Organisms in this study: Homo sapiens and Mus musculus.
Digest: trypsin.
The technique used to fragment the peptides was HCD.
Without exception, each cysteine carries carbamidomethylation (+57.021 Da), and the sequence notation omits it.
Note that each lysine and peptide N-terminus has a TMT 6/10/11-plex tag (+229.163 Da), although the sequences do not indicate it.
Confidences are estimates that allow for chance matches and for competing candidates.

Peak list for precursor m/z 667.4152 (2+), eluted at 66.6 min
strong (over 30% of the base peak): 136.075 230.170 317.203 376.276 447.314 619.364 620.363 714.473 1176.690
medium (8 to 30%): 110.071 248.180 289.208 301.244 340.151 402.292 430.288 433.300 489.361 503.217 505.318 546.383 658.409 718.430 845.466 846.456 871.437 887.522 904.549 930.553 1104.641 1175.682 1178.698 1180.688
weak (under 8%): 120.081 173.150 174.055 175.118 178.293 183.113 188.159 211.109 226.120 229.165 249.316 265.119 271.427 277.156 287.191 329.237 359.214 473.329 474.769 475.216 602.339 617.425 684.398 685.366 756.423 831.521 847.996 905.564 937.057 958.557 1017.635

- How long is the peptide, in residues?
  7 residues.

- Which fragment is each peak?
  y1 +K 376.276
y2 +I 489.361
y3 +Q 617.425
y4 +P 714.473
y5 +W(+3.99) 904.549
y6 +L 1017.635
b1 +S 317.203
b2 +L 430.288
b3 +W(+3.99) 620.363
b5 +PQ 845.466
b6 +I 958.557
y5-NH3 887.522
a1 289.208
a2 402.292
parent-H2O++ 658.409
int(PQ) 226.120
tag ion 230.170

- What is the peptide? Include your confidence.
  SLW(+3.99)PQIK
Match confidence: 90%

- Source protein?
  Delta-1-pyrroline-5-carboxylate dehydrogenase, mitochondrial (ALDH4A1, P30038, Homo sapiens), residues 359 to 365 (other genes whose proteins hold it: 1).